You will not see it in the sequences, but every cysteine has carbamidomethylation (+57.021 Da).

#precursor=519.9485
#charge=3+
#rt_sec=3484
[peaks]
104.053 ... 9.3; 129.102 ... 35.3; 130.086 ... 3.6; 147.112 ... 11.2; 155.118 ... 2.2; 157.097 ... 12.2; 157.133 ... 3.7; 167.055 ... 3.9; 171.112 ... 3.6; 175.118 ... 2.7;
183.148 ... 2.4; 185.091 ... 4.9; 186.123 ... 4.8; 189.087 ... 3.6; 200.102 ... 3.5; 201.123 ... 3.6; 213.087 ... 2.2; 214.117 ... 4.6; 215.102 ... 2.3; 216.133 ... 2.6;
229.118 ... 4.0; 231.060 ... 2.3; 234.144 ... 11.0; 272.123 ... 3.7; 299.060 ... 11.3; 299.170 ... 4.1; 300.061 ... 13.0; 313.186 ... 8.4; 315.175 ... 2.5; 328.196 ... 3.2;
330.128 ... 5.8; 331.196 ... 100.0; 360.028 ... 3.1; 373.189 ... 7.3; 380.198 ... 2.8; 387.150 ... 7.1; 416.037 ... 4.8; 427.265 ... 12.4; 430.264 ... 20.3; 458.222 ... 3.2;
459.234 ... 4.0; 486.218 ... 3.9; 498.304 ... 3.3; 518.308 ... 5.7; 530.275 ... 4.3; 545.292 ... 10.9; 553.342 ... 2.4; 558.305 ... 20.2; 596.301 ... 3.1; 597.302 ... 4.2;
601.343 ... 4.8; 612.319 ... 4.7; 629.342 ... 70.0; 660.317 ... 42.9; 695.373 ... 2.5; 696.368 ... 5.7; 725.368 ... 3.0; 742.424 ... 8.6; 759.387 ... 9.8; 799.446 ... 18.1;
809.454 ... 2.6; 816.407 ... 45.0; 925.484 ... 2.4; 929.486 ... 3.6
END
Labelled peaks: 331.196 y3, 629.342 b6, 816.407 y8, 660.317 y6, 129.102 y1-H2O, 430.264 y4, 558.305 b5, 799.446 b8, 427.265 b4, 157.097 y3-H2O++, 147.112 y1, 234.144 y2, 545.292 y5, 759.387 y7, 104.053 M immonium, 742.424 b7, 313.186 y3-H2O, 373.189 int(AVMA), 387.150 int(GVDD), 330.128 int(VDD), 185.091 int(PS), 601.343 a6, 612.319 b6-NH3, 299.170 int(QAV), 272.123 int(GVD), 171.112 int(AV), 130.086 y1-NH3, 929.486 y9, 200.102 int(QA), 328.196 b3, 380.198 y7++, 216.133 y2-H2O, 315.175 b6++, 215.102 int(VD), 231.060 int(DD)
First choice: KQAVMAIGVDDVPSK
Reliability: confident, 99%
Mods: none
Formula: C67H116N18O22S
Mass error: +0.3 ppm
Explained intensity: 81%
From protein: D-3-phosphoglycerate dehydrogenase (AXG93_1333s1150, A0A176WQX5)
Residues: 596-610
Organism: Marchantia polymorpha
Observed mass: 1556.824 Da
Order not fixed by the main ion series: K1-A3

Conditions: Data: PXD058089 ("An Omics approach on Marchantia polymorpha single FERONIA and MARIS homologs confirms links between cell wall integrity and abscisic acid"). The sample originates from Marchantia polymorpha. The proteins underwent trypsin digestion. The peptide ions were fragmented by HCD; the mass spectrometer was Q Exactive Plus.